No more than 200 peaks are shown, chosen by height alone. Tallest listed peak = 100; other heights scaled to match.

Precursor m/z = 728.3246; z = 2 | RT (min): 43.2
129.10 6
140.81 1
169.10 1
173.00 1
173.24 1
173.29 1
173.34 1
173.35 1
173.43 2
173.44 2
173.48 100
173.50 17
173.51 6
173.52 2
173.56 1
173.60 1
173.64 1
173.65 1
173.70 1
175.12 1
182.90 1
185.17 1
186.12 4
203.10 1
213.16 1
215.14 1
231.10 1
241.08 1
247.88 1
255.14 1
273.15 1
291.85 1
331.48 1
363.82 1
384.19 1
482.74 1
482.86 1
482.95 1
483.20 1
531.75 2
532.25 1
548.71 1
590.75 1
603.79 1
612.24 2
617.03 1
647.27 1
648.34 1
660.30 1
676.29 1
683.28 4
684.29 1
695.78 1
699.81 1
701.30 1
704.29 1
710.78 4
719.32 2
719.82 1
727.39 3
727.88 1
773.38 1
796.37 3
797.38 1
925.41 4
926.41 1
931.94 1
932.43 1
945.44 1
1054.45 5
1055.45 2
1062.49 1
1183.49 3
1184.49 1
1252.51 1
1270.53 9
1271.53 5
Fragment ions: 175.12 is y1+; 483.20 is y3+; 612.24 is y4+; 683.28 is y5+; 796.37 is y6+; 925.41 is y7+; 1054.45 is y8+; 1183.49 is y9+; 1270.53 is y10+; 699.81 is y11++; 186.12 is b2+; 273.15 is b3+; 773.38 is b7+; 1252.51 is y10-H2O+; 169.10 is b2-NH3+; 255.14 is b3-H2O+; 384.19 is b4-H2O+; 719.32 is parent-H2O++; 684.29 is y5+ 13C; 719.82 is parent-H2O++ 13C; 926.41 is y7+ 13C; 1055.45 is y8+ 13C; 1184.49 is y9+ 13C; 1271.53 is y10+ 13C
Proposed peptide: GKSEEELAEC[Carboxymethyl]FR (high)
Modified residues: carboxymethylation on C10
Chemical formula: C60H94N16O24S
Monoisotopic mass: 1454.6348 Da
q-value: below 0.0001
Residues the ladder does not order: C10-F11

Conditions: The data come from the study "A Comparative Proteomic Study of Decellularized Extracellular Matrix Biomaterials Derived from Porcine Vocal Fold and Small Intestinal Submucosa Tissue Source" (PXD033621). The material is from Sus scrofa. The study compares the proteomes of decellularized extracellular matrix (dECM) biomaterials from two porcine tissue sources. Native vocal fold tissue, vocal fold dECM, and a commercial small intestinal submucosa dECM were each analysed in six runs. The sample: material: vocal fold; treatment: native (not decellularized). Digestion enzyme: trypsin. Mass spectrometer used: Orbitrap Fusion.